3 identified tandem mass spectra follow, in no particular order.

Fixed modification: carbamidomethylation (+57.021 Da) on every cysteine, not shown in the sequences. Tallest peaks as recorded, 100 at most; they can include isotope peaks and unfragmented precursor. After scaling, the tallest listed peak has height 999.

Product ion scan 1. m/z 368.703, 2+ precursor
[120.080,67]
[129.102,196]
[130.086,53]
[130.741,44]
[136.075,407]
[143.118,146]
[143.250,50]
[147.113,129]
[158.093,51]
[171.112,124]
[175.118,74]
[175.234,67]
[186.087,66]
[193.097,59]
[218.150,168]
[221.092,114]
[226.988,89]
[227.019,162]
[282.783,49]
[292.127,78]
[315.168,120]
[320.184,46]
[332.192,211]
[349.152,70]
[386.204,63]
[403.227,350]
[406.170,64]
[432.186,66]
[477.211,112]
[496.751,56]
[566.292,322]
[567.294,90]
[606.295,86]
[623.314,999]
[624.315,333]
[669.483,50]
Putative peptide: LGYANAK, probability 99%
Bonds covered: 6 of 6
Fragment ions:
y1-H2O: 129.102
y1-NH3: 130.086
immonium Y: 136.075
a2: 143.118
y1: 147.113
internal AN-CO: 158.093
b2: 171.112
internal AN: 186.087
internal GY-CO: 193.097
y2: 218.150
internal GY: 221.092
internal GYA: 292.127
y3-NH3: 315.168
y3: 332.192
internal YAN: 349.152
y4-NH3: 386.204
y4: 403.227
internal GYAN: 406.170
y5: 566.292
y5 iso1: 567.294
y6-NH3: 606.295
y6: 623.314
y6 iso1: 624.315

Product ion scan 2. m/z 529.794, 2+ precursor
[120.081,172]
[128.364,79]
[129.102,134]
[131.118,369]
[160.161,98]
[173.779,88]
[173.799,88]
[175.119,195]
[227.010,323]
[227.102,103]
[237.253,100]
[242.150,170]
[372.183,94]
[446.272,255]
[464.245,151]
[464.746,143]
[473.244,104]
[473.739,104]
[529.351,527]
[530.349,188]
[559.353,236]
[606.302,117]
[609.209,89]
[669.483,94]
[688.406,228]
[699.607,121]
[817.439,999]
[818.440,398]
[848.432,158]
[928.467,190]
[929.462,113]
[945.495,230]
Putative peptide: IQEELSALR, probability 99%
Bonds covered: 6 of 8
Fragment ions:
y1: 175.119
b2: 242.150
y4: 446.272
y8-H2O^2: 464.245
y8-H2O^2 iso1: 464.746
y5: 559.353
y6: 688.406
y7: 817.439
y7 iso1: 818.440
y8-NH3: 928.467
y8: 945.495

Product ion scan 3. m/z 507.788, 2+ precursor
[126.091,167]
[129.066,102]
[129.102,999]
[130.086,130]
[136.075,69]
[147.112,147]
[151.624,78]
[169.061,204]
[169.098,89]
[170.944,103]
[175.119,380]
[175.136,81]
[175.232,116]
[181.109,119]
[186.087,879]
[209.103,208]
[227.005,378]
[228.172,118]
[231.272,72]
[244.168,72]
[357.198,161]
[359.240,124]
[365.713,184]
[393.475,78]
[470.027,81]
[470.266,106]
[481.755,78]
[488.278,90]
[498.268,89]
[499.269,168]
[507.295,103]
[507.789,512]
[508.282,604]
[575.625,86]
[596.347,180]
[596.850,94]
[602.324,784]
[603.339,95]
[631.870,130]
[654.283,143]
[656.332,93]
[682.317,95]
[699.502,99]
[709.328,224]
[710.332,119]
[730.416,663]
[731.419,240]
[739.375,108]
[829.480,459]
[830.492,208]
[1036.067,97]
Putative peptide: GQVKNEALR, probability 99%
Bonds covered: 6 of 8
Fragment ions:
b2-NH3: 169.061
y1: 175.119
b2: 186.087
internal VK: 228.172
y6-NH3^2: 357.198
y3: 359.240
y6^2: 365.713
y4-H2O: 470.266
y4: 488.278
precursor-NH3^2: 499.269
precursor^2: 507.789
y5: 602.324
b6: 656.332
y6: 730.416
y6 iso1: 731.419
y7: 829.480

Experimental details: The specimen is from Homo sapiens. Conditions of this sample: treatment: bait: KAT6A-P300 fusion. Enzyme: trypsin. Recorded with HCD fragmentation (instrument: Orbitrap Exploris 480).